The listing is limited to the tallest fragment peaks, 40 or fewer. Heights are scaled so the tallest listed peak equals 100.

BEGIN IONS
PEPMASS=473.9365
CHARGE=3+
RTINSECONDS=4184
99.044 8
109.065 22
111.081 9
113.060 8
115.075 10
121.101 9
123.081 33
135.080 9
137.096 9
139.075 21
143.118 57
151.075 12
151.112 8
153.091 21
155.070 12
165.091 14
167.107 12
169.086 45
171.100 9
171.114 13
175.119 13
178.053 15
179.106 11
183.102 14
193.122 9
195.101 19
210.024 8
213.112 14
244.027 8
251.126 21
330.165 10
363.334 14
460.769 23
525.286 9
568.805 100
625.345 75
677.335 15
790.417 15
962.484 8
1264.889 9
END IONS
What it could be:
  GLISEIISRFER - 90%
Error: -0.3 ppm | Intensity explained: 44% | Cleavages seen: 5 of 11 | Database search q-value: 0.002
Annotated peaks:
- y1, 175.119
- y7++, 460.769
- y8++, 525.286
- y9++, 568.805
- y10++, 625.345
- b2, 171.114
- y5-NH3, 677.335
- y6-NH3, 790.417
- a2, 143.118
- int. ISE, 330.165

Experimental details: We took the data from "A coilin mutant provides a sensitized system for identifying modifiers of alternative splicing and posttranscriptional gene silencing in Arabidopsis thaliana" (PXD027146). The analysed material came from Arabidopsis thaliana. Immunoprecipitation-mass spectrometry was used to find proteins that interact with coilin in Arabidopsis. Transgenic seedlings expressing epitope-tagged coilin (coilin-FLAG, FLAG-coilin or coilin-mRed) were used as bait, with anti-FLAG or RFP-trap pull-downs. Experimental condition: strain: Col-0; material: seedlings; time: 2 weeks old. For digestion, trypsin was used. Acquisition details: instrument Q Exactive, fragmentation HCD.